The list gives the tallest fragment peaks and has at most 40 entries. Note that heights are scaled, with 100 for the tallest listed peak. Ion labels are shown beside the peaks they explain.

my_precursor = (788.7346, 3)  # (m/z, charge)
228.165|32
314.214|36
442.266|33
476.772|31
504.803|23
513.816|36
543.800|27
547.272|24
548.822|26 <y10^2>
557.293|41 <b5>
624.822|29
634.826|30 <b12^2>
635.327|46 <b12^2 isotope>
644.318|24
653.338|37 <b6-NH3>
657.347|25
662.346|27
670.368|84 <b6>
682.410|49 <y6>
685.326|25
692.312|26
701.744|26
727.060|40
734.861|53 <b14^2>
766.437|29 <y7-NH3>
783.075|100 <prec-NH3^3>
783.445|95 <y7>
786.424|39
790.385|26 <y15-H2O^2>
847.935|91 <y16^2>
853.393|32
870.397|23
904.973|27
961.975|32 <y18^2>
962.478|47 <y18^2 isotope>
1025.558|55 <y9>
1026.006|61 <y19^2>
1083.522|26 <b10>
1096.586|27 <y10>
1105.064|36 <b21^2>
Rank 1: ANKQDLPNAMNAAEITDKLGLH (90%)
Monoisotopic mass: 2363.1903 Da | Error: -3.5 ppm | Cleavages seen: 11 of 21 | Observed mass: 2363.182 Da | Stretches of unproven order: A1-K3, P7-M10, N11-A12, D17-L21

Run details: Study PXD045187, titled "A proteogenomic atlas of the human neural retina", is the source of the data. Origin (species): Homo sapiens. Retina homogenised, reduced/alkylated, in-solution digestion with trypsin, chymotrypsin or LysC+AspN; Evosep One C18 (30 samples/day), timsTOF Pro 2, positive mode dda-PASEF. Conditions of this sample: material: neural retina; clinical group: healthy (no visual impairment). The protein sample was treated with chymotrypsin for digestion. The measurements were made on timsTOF Pro 2.